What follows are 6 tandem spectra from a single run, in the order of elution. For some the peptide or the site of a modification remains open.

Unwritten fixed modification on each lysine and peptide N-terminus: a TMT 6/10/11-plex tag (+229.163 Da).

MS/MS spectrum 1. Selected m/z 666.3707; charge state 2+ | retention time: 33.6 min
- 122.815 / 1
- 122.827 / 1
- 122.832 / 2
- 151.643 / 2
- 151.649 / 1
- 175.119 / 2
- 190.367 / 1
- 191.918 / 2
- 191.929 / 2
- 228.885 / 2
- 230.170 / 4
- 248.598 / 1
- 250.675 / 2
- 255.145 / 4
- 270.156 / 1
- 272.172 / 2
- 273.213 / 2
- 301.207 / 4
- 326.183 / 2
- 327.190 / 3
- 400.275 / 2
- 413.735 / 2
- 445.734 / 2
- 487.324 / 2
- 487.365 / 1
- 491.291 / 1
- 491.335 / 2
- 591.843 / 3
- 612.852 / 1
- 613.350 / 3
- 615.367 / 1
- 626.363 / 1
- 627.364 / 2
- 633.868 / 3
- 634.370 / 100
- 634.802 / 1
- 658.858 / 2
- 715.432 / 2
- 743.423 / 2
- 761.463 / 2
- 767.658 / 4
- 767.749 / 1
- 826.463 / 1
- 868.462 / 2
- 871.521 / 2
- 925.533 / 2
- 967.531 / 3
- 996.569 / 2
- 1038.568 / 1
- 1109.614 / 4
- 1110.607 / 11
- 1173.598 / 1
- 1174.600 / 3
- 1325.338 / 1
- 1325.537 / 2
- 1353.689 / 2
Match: AVTNQM[+15.9949]VAPR
Assignment confidence: good
Elemental formula: C53[13C]4H99N16[15N]O17S
Monoisotopic mass: 1330.7230 Da
Explained intensity: 62%
Species: Lacticaseibacillus rhamnosus
Fragment ions:
mz,ion
175.119,y1
230.170,whole tag
255.145,y2-NH3
272.172,y2
273.213,a1
301.207,b1
326.183,y3-NH3
400.275,b2
615.367,b4
634.370,precursor-CH4SO^2+
715.432,a5
743.423,b5
826.463,b6-CH4SO
868.462,y8-CH4SO
925.533,b7-CH4SO
967.531,y9-CH4SO
996.569,b8-CH4SO

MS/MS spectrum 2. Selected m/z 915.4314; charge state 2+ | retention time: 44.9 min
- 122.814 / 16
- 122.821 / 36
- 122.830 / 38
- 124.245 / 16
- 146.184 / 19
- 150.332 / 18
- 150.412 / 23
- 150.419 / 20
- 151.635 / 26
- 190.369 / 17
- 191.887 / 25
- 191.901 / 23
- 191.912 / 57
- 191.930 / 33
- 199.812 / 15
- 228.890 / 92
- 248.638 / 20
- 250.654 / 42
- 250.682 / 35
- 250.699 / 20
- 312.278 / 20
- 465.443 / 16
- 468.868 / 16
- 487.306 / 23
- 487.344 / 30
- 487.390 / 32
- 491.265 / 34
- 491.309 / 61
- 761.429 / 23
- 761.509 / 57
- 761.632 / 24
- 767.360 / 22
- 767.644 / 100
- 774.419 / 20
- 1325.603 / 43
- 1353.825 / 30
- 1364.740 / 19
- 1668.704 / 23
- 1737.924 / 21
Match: no peptide assigned

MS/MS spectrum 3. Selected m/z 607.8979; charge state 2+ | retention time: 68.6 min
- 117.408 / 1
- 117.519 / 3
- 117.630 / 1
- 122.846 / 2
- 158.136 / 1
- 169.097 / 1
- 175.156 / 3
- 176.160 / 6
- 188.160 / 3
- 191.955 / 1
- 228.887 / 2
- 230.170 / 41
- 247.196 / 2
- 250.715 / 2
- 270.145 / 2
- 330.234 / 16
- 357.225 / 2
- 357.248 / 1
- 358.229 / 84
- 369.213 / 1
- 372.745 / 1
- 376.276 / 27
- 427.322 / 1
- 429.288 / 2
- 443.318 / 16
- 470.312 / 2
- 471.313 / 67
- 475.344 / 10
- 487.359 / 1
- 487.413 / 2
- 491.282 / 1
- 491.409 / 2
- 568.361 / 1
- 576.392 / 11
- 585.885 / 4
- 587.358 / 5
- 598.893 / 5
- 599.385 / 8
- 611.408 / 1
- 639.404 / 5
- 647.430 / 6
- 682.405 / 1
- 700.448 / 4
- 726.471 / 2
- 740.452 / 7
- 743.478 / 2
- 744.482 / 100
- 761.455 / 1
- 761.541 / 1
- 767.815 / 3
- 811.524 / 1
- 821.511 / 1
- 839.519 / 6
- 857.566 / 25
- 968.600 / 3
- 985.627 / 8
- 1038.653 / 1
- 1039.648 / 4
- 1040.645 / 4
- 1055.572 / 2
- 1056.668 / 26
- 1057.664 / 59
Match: QLPATVK
Assignment confidence: good
Elemental formula: C50[13C]8H101N11[15N]2O14
Monoisotopic mass: 1213.7800 Da
Explained intensity: 73%
Fragment ions:
mz,ion
169.097,internal PA
230.170,whole tag
270.145,internal PAT
330.234,a1
358.229,b1
369.213,internal PATV
372.745,y5^2+
376.276,y1
429.288,y6^2+
443.318,a2
471.313,b2
475.344,y2
568.361,b3
576.392,y3
598.893,precursor-H2O^2+
599.385,precursor-NH3^2+
611.408,a4
639.404,b4
647.430,y4
726.471,y5-H2O
740.452,b5
744.482,y5
811.524,a6
821.511,b6-H2O
839.519,b6
857.566,y6

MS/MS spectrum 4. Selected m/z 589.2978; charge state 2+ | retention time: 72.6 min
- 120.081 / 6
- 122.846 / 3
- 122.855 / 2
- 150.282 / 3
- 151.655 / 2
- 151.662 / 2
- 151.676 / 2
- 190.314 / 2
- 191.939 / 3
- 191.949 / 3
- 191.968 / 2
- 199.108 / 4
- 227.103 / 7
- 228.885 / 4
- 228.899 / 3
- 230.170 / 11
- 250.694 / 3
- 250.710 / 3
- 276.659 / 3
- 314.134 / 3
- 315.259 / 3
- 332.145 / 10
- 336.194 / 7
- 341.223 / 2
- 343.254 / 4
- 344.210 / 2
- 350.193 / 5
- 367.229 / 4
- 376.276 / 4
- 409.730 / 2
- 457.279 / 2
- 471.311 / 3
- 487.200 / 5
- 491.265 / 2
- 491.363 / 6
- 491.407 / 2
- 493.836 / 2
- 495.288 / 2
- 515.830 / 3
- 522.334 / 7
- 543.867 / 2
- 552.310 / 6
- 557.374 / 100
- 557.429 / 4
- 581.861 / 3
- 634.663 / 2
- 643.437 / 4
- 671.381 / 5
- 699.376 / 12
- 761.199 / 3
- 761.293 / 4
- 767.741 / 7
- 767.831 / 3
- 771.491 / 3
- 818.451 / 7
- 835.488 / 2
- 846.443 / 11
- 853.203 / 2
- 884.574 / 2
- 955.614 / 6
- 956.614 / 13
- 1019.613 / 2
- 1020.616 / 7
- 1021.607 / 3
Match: HQGFFPES
Assignment confidence: tentative
Fragment ions:
mz,ion
120.081,imm(F)
230.170,whole tag
314.134,y3-H2O
332.145,y3
350.193,b4^2+
367.229,b1
495.288,b2
552.310,b3
671.381,a4
699.376,b4
818.451,a5
846.443,b5

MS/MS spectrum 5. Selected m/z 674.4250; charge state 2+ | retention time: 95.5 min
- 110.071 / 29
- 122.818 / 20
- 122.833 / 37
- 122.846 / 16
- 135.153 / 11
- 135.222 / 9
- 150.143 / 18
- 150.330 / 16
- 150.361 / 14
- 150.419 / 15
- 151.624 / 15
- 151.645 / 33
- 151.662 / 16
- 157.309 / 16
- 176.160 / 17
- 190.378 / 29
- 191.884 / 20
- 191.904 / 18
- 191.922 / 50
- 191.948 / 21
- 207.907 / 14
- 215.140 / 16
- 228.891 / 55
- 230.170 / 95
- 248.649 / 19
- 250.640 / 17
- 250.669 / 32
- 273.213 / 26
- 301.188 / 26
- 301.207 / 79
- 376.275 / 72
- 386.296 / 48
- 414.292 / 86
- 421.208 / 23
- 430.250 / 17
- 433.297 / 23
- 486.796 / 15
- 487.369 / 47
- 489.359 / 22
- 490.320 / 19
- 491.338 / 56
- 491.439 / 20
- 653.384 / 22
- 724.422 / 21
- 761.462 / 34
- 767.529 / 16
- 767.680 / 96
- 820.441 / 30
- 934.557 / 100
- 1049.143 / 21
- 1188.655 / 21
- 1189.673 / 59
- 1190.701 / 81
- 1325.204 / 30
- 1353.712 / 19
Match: AIPLAYNK
Assignment confidence: good
Elemental formula: C58[13C]8H108N12[15N]2O15
Monoisotopic mass: 1346.8328 Da
Explained intensity: 32%
Species: Lacticaseibacillus rhamnosus
Fragment ions:
mz,ion
230.170,whole tag
273.213,a1
301.207,b1
376.275,y1
386.296,a2
414.292,b2
490.320,y2
653.384,y3
724.422,y4
934.557,y6

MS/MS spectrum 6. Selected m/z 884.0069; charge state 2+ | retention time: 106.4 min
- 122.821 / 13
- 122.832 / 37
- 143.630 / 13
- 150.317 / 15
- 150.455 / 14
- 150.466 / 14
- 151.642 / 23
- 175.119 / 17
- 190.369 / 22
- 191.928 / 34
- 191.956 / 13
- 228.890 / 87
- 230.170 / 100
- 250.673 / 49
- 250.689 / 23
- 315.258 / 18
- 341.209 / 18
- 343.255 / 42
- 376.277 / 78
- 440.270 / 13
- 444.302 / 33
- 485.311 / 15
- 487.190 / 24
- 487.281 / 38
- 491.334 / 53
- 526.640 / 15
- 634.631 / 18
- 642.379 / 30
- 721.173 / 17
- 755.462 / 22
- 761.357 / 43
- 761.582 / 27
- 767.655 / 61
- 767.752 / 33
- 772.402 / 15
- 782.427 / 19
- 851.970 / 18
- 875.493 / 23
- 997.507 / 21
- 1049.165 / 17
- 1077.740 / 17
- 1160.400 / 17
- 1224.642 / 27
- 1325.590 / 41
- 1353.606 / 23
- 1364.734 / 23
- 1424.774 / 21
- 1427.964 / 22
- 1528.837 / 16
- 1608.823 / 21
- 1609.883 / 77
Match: LTVNLSQYQDK
Assignment confidence: fair
Fragment ions:
mz,ion
230.170,whole tag
315.258,a1
343.255,b1
376.277,y1
444.302,b2
782.427,y4
875.493,precursor-NH3^2+
997.507,y6
1224.642,y8

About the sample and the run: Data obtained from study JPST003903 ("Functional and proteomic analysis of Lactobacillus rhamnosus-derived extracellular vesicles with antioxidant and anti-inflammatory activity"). The sample comes from Lacticaseibacillus rhamnosus. The study compares the proteomes of naturally secreted extracellular vesicles (EVs) and artificially generated cell-derived vesicles (CDVs) from a water kefir isolate of Lactobacillus rhamnosus. The vesicle types were also compared in antioxidant and anti-inflammatory cell assays. Six samples were TMT 6-plex labelled and pooled into one LC-MS/MS run. Sample details: strain: BS-Pro-8 (KCTC 15876BP); material: bacterial vesicles (extracellular vesicles and cell-derived vesicles, pooled); method: TMT 6-plex, nano-LC C18, Orbitrap Exploris 480; tmt channels: extracellular vesicles and cell-derived vesicles. Protease for the digest: trypsin. Frag. method: HCD.